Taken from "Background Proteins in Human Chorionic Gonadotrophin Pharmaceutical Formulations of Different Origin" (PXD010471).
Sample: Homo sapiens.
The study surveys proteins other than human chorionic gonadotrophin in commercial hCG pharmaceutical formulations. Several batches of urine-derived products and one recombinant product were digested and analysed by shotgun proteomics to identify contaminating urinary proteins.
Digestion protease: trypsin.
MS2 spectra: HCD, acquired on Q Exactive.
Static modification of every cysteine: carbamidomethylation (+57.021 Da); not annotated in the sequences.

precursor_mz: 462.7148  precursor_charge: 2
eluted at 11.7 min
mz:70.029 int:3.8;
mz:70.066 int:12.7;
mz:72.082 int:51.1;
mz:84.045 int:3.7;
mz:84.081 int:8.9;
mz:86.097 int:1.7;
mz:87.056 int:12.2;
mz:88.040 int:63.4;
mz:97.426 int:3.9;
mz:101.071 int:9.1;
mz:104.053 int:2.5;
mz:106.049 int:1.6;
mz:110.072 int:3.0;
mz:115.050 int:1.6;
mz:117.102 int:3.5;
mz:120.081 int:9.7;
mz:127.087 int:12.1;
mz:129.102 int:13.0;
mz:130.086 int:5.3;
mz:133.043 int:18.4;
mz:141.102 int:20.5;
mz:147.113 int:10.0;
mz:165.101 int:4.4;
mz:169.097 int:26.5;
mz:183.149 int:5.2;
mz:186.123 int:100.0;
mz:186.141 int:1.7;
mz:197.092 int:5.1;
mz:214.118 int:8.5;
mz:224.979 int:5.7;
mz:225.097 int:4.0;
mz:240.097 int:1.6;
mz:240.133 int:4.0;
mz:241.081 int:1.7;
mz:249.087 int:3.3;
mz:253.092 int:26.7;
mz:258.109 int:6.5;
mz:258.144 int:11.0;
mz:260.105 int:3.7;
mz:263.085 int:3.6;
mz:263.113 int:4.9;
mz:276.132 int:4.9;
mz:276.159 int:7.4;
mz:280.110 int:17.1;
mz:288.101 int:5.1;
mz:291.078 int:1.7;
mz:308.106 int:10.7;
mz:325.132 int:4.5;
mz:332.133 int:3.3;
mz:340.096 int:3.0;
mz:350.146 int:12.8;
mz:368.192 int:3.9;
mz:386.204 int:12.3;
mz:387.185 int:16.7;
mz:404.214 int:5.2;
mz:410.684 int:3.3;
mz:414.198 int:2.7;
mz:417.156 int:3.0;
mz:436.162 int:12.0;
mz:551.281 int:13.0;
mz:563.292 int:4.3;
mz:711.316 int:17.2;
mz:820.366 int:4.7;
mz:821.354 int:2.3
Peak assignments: 147.113 [y1 +K], 276.159 [y2 +E], 404.214 [y3 +Q], 551.281 [y4 +F], 711.316 [y5 +C], 214.118 [b2 +NV], 129.102 [y1-H2O], 130.086 [y1-NH3], 258.144 [y2-H2O], 386.204 [y3-H2O], 387.185 [y3-NH3], 197.092 [b2-NH3], 87.056 [a1], 186.123 [a2], 240.097 [internal-QE-H2O], 258.109 [internal-QE], 260.105 [internal-VC], 276.132 [internal-FQ], 280.110 [internal-CF-CO], 308.106 [internal-CF], 436.162 [internal-CFQ], 72.082 [imm(V)], 84.045 [imm(E-H2O)], 84.081 [imm(K-NH3)], 101.071 [imm(Q)], 120.081 [imm(F)], 133.043 [imm(C(cam))]
Peptide: NVCFQEK (0.99)
Mods: only the fixed ones | Chemical formula: C39H61N11O13S | Error: -2.2 ppm | Share of listed intensity explained: 59% | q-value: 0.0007 | Protein: Ribonuclease pancreatic (RNASE1, P07998)